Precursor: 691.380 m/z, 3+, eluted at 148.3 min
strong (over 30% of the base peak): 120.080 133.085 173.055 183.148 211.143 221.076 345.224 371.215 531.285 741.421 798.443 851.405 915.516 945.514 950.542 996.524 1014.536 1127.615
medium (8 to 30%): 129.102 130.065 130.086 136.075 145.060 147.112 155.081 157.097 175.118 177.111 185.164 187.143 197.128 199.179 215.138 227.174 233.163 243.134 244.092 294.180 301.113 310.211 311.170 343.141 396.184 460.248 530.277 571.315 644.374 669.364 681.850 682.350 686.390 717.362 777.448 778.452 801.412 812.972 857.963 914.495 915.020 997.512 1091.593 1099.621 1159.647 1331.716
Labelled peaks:
mz,ion
175.118,y1+ +R
345.224,y3+ +VA
460.248,y4+ +D
531.285,y5+ +A
644.374,y6+ +I
741.421,y7+ +P
371.215,y7++
798.443,y8+ +G
945.514,y9+ +F
1159.647,y11+ +TI
812.972,y15++
915.020,y17++ +GF
950.542,y18++ +A
173.055,b1+ +[+43.0058]-E
244.092,b2+ +A
301.113,b3+ +G
717.362,b6+ +FLR
1014.536,b9+ +PVT
1127.615,b10+ +I
1331.716,b12+ +FG
571.315,y11-H2O++
996.524,b9-H2O+
997.512,b9-NH3+
145.060,a1+
1099.621,a10+
155.081,int(GP)
183.148,int(PI-CO)
187.143,int(TI-CO)
197.128,int(PV)
211.143,int(PI)
215.138,int(TI)
120.080,Imm-F
915.516,y17++ isotope
Best candidate: [+43.0058]-EAGFLRPVTIFGPIADVAR
Confidence: 99%
Elemental formula: C95H150N26O26
Cleavages seen: 15 of 18
Organism: Homo sapiens
Measured neutral mass: 2071.118 Da

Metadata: Species: Homo sapiens. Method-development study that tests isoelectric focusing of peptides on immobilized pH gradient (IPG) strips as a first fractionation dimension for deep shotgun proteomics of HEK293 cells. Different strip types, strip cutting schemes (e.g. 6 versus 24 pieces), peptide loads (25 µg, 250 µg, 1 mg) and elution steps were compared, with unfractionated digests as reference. The sample: run type: fraction series; strain: HEK293; material: cells; dose: 1 mg peptide; fraction: 02. Digestion of the proteins employed trypsin. Fragmentation: HCD.